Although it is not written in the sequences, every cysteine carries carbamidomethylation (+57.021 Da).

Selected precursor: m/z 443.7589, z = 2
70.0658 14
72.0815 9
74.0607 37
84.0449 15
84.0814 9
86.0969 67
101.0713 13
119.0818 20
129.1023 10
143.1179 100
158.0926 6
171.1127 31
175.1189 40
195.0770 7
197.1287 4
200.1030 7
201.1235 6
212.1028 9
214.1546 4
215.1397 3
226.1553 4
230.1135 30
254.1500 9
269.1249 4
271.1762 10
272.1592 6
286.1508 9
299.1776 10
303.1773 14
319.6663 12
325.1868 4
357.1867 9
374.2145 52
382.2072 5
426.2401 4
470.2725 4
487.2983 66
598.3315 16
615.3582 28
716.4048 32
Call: GLTQIAQR [near certain, 99%]
PTMs: none
Formula: C37H67N13O12
Theoretical neutral mass: 885.5032 Da
Matched intensity: 83%
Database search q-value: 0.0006
Measured neutral mass: 885.503 Da
Stretches of unproven order: G1-L2
Marked peaks:
immonium T 74.0607
immonium Q-NH3 84.0449
immonium L/I 86.0969
immonium Q 101.0713
a2 143.1179
y1-NH3 158.0926
b2 171.1127
y1 175.1189
int. LT-H2O 197.1287
int. AQ 200.1030
int. TQ-H2O 212.1028
int. LT 215.1397
int. TQ 230.1135
b3-H2O 254.1500
b3 272.1592
y2-NH3 286.1508
y2 303.1773
y3-NH3 357.1867
y3 374.2145
b4-H2O 382.2072
y4-NH3 470.2725
y4 487.2983
y5-NH3 598.3315
y5 615.3582
y6 716.4048

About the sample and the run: Cleaved with trypsin. Run on Q Exactive, fragmented with HCD.